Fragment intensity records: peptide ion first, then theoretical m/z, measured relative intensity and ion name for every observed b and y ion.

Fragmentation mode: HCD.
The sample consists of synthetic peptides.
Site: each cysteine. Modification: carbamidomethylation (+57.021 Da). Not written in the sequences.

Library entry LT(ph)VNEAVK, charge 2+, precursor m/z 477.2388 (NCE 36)
{147.1128, 600} <y1>
{246.1812, 510} <y2>
{295.1053, 60} <b2>
{317.2183, 590} <y3>
{330.1898, 10} <y6^2>
{446.2609, 370} <y4>
{560.3038, 1000} <y5>
{659.3723, 670} <y6>

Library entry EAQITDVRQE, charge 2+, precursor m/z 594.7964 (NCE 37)
{148.0604, 20} <y1>
{201.0870, 40} <b2>
{276.1190, 40} <y2>
{329.1456, 170} <b3>
{432.2201, 150} <y3>
{531.2885, 1000} <y4>
{646.3155, 270} <y5>
{747.3632, 670} <y6>
{860.4472, 380} <y7>
{988.5058, 60} <y8>

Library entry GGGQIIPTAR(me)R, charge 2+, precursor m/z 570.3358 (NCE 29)
{172.0717, 30} <b3>
{175.1190, 350} <y1>
{300.1302, 490} <b4>
{307.6903, 370} <y5^2>
{364.2323, 220} <y6^2>
{413.2143, 570} <b5>
{420.7743, 90} <y7^2>
{513.3143, 120} <y9^2>
{526.2984, 270} <b6>
{614.3733, 1000} <y5>
{727.4573, 230} <y6>
{840.5414, 130} <y7>
{965.5527, 230} <b10>

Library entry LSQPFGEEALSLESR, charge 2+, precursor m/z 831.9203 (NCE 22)
{175.1190, 20} <y1>
{201.1234, 20} <b2>
{262.1510, 70} <y2>
{329.1819, 170} <b3>
{391.1936, 80} <y3>
{426.2347, 20} <b4>
{504.2776, 60} <y4>
{573.3031, 60} <b5>
{591.3097, 200} <y5>
{619.3066, 10} <y11^2>
{630.3246, 20} <b6>
{667.8329, 1000} <y12^2>
{704.3937, 80} <y6>
{731.8622, 410} <y13^2>
{759.3672, 50} <b7>
{775.4308, 110} <y7>
{888.4098, 30} <b8>
{904.4734, 120} <y8>
{959.4469, 30} <b9>
{1033.5160, 50} <y9>
{1072.5310, 60} <b10>
{1090.5375, 140} <y10>
{1159.5630, 20} <b11>
{1237.6060, 50} <y11>
{1334.6587, 730} <y12>
{1401.6897, 20} <b13>

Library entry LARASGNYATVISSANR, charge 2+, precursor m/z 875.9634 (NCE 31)
{175.1190, 1000} <y1>
{341.2296, 500} <b3>
{534.2631, 500} <y5>
{918.5003, 500} <y9>
{1104.5796, 500} <b11>
{1217.6637, 500} <b12>
{1339.6600, 500} <y13>
{1410.6971, 1000} <y14>

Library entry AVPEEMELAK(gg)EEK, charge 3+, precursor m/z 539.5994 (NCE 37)
{147.1128, 300} <y1>
{171.1128, 530} <b2>
{276.1554, 210} <y2>
{359.6901, 40} <y5^2>
{405.1980, 310} <y3>
{546.2737, 30} <y8^2>
{647.3359, 1000} <y4>
{718.3730, 1000} <y5>
{723.8427, 110} <y11^2>
{773.3769, 30} <y12^2>
{831.4570, 490} <y6>
{960.4996, 310} <y7>
{1091.5402, 260} <y8>
{1220.5828, 310} <y9>
{1349.6254, 140} <y10>

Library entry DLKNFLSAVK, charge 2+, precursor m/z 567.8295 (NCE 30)
{147.1128, 320} <y1>
{229.1183, 130} <b2>
{246.1812, 120} <y2>
{317.2183, 90} <y3>
{404.2504, 330} <y4>
{453.7740, 570} <y8^2>
{471.2562, 470} <b4>
{510.3160, 210} <y9^2>
{517.3344, 270} <y5>
{618.3246, 70} <b5>
{664.4028, 1000} <y6>
{731.4086, 60} <b6>
{889.4778, 60} <b8>
{906.5407, 510} <y8>
{988.5462, 70} <b9>

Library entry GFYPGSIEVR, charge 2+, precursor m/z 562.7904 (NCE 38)
{175.1190, 130} <y1>
{205.0972, 120} <b2>
{274.1874, 260} <y2>
{379.2138, 380} <y7^2>
{403.2299, 60} <y3>
{460.7455, 20} <y8^2>
{516.3140, 50} <y4>
{603.3461, 140} <y5>
{660.3675, 500} <y6>
{757.4203, 1000} <y7>
{920.4836, 60} <y8>

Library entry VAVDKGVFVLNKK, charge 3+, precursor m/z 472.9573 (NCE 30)
{147.1128, 90} <y1>
{171.1128, 380} <b2>
{270.1812, 20} <b3>
{275.2078, 70} <y2>
{301.2052, 40} <y5^2>
{374.7394, 70} <y6^2>
{389.2507, 120} <y3>
{452.7844, 20} <y8^2>
{502.3347, 270} <y4>
{516.8318, 270} <y9^2>
{570.3246, 110} <b6>
{574.3453, 350} <y10^2>
{601.4032, 170} <y5>
{623.8795, 730} <y11^2>
{659.3981, 1000} <y12^2>
{669.3930, 70} <b7>
{748.4716, 210} <y6>
{816.4614, 100} <b8>
{847.5400, 60} <y7>
{904.5615, 230} <y8>
{915.5298, 30} <b9>
{1032.6564, 20} <y9>
{1147.6833, 40} <y10>